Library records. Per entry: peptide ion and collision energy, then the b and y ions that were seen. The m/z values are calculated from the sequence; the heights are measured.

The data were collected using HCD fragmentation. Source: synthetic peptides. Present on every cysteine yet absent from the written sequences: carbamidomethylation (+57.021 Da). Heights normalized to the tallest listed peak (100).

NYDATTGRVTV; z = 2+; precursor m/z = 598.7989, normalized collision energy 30
219.134(11) y2
278.114(45) b2
393.140(20) b3
464.178(5) b4
489.736(5) b9^2
541.777(1) y10^2
565.225(1) b5
632.373(25) y6
733.420(37) y7
804.457(45) y8
919.484(100) y9
978.464(15) b9
1082.548(3) y10

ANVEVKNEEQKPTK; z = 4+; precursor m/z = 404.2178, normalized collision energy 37
147.113(32) y1
173.110(3) y3^2
186.087(31) b2
201.127(39) y5^3
248.160(33) y2
285.156(2) b3
301.187(2) y5^2
345.213(100) y3
367.868(2) y9^3
400.891(1) y10^3
430.230(2) y7^2
473.308(19) y4
487.251(9) y8^2
551.299(23) y9^2
600.833(8) y10^2
601.367(10) y5
665.354(5) y11^2
714.888(1) y12^2
730.409(10) y6
859.452(10) y7
973.495(26) y8
1101.590(5) y9

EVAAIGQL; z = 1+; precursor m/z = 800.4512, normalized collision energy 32
229.118(15) b2
260.160(12) y2
300.155(75) b3
317.182(18) y3
371.193(100) b4
430.266(13) y4
484.277(16) b5
501.303(4) y5
541.298(5) b6
669.357(4) b7

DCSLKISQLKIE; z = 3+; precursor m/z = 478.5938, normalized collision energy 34
148.060(97) y1
251.665(4) y4^2
261.145(90) y2
276.065(81) b2
315.695(3) y5^2
359.211(7) y6^2
363.097(27) b3
389.239(77) y3
402.700(2) b7^2
476.181(11) b4
479.800(80) y8^2
502.324(68) y4
536.342(36) y9^2
579.858(100) y10^2
604.276(4) b5
630.382(21) y5
643.860(3) b11^2
659.874(6) y11^2
717.414(62) y6
804.392(3) b7
830.498(35) y7
932.451(2) b8
958.593(15) y8

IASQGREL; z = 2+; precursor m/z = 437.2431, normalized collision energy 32
185.128(24) b2
261.145(1) y2
272.160(2) b3
345.182(2) y6^2
371.696(5) b7^2
400.219(2) b4
417.246(1) y3
474.267(27) y4
602.326(14) y5
689.358(100) y6
742.384(9) b7
760.395(68) y7

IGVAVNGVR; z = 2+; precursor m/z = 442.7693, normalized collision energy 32
171.113(37) b2
175.119(15) y1
270.181(15) b3
274.187(1) y2
331.209(7) y3
341.218(5) b4
445.252(34) y4
544.320(48) y5
615.357(100) y6
714.426(24) y7
771.447(97) y8

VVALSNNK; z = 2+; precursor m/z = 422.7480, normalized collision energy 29
147.113(17) y1
199.144(33) b2
261.156(8) y2
270.181(9) b3
373.214(3) y7^2
375.199(5) y3
462.231(21) y4
575.315(17) y5
646.352(100) y6
745.420(18) y7

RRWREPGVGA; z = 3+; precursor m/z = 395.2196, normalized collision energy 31
147.076(100) y2
157.108(12) b2^2
246.145(8) y3
328.199(50) b4^2
392.720(15) b5^2
400.219(19) y5
441.246(4) b6^2
469.757(88) b7^2
519.291(19) b8^2
547.802(27) b9^2
871.442(4) y8

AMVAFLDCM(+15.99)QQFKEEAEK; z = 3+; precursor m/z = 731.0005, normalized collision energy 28
147.113(15) y1
203.085(69) b2
276.155(6) y2
302.153(39) b3
347.193(11) y3
373.190(11) b4
476.235(7) y4
520.259(3) b5
605.278(7) y5
642.300(7) y10^2
722.316(34) y11^2
733.373(9) y6
779.829(62) y12^2
836.371(75) y13^2
880.441(12) y7
909.906(94) y14^2
945.424(100) y15^2
994.958(58) y16^2
1008.500(6) y8
1136.558(5) y9
1443.624(5) y11
1558.651(4) y12

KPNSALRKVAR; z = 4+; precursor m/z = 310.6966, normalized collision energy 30
175.119(30) y1
226.155(15) b2
246.156(23) y2
315.214(13) y5^2
340.198(6) b3
345.224(13) y3
371.228(14) y10^3
371.756(79) y6^2
407.275(32) y7^2
427.230(10) b4
450.791(53) y8^2
473.319(21) y4
507.812(100) y9^2

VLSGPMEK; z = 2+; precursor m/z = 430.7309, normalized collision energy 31
147.113(2) y1
213.160(15) b2
276.155(9) y2
407.196(2) y3
504.249(17) y4
561.270(14) y5
648.302(100) y6
761.386(21) y7

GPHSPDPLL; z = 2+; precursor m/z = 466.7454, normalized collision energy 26
132.102(42) y1
245.186(12) y2
292.140(5) b3
296.130(6) b6^2
342.239(24) y3
344.656(96) b7^2
379.172(14) b4
401.198(100) b8^2
476.225(2) b5
591.252(53) b6
688.305(73) b7
801.389(73) b8

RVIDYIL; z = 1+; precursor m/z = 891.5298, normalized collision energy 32
256.177(3) b2
369.261(6) b3
484.288(100) b4
647.351(10) b5
760.435(9) b6